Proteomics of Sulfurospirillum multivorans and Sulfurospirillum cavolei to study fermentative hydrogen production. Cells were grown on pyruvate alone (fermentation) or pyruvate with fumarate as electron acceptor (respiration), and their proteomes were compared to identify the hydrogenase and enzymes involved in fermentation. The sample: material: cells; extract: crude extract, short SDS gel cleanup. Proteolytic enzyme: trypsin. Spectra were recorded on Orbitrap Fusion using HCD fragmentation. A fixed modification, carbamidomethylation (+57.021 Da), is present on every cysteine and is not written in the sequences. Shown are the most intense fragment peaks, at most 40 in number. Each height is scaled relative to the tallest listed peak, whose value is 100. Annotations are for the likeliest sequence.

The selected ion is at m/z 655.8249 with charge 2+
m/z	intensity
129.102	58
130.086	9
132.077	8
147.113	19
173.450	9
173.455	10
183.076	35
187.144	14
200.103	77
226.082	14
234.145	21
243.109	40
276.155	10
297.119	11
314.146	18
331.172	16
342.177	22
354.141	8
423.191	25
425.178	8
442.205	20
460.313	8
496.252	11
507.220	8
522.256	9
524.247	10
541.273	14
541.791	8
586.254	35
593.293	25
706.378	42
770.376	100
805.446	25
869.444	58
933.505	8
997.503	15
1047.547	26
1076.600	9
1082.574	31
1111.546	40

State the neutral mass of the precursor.
Using (m/z − 1.00728) × 2, the mass is 1309.635 Da.

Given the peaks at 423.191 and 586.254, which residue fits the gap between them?
Measured gap 163.063 versus residue mass 163.063: a match to tyrosine (Y).

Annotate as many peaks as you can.
147.113: y1 +K; 276.155: y2 +E; 423.191: y3 +M[Oxidation]; 586.254: y4 +Y; 770.376: y6 +IA; 869.444: y7 +V; 997.503: y8 +Q; 1111.546: y9 +N; 200.103: b2 +AQ; 314.146: b3 +N; 442.205: b4 +Q; 541.273: b5 +V; 129.102: y1-H2O; 130.086: y1-NH3; 522.256: y4-CH4SO; 593.293: y5-CH4SO; 706.378: y6-CH4SO; 805.446: y7-CH4SO; 933.505: y8-CH4SO; 1047.547: y9-CH4SO; 183.076: b2-NH3; 297.119: b3-NH3; 425.178: b4-NH3; 524.247: b5-NH3; 243.109: QN internal; 342.177: NQV internal

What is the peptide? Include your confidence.
AQNQVIAYM[Oxidation]EK
Estimated confidence: 0.99
Could also be: nothing close